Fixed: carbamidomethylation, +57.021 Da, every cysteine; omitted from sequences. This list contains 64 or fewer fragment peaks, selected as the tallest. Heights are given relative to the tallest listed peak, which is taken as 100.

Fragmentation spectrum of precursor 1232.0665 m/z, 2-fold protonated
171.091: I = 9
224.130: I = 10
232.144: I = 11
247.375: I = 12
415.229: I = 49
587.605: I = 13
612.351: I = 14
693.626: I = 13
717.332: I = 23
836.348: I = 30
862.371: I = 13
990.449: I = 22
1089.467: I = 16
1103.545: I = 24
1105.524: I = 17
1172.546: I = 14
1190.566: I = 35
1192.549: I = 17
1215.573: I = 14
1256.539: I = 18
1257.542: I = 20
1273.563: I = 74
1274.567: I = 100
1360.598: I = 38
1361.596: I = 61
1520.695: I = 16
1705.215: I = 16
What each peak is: 415.229 (y(4)), 836.348 (y(7) +CTC), 1089.467 (y(10) +GPV), 1273.563 (y(12) +PS), 1360.598 (y(13) +S), 717.332 (b(5)), 990.449 (b(7) +CL), 1103.545 (b(8) +L), 1190.566 (b(9) +S), 1256.539 (y(12)-NH3), 1172.546 (b(9)-H2O), 1257.542 (y(12)-NH3 M+1), 1274.567 (y(12) M+1), 1361.596 (y(13) M+1)
Suggested sequence: KCEWLCLLSPSGPVCTCPNGK
Est. probability: 0.90
Modifications: only the fixed ones | Formula: C104H167N29O32S4 | Error: -1.2 ppm | Bond coverage: 7 of 20 | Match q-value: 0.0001 | From protein: Prolow-density lipoprotein receptor-related protein 1 (LRP1, Q07954) | Position in protein: 4155-4175 | Organism: Homo sapiens | Measured neutral mass: 2462.118 Da | Order taken from the database: K1-L5, C6-L7, P10-S11, G12-V14, C15-C17, P18-K21

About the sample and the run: Sample from Homo sapiens. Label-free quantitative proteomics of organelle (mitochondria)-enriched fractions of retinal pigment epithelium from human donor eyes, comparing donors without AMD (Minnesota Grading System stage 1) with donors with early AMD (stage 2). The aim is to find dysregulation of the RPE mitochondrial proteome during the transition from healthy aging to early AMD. Experimental condition: material: retinal pigment epithelium, organelle-enriched fraction; clinical group: early AMD (Minnesota Grading System stage 2). Protein cleavage by trypsin. Spectrometer: Orbitrap Fusion Lumos.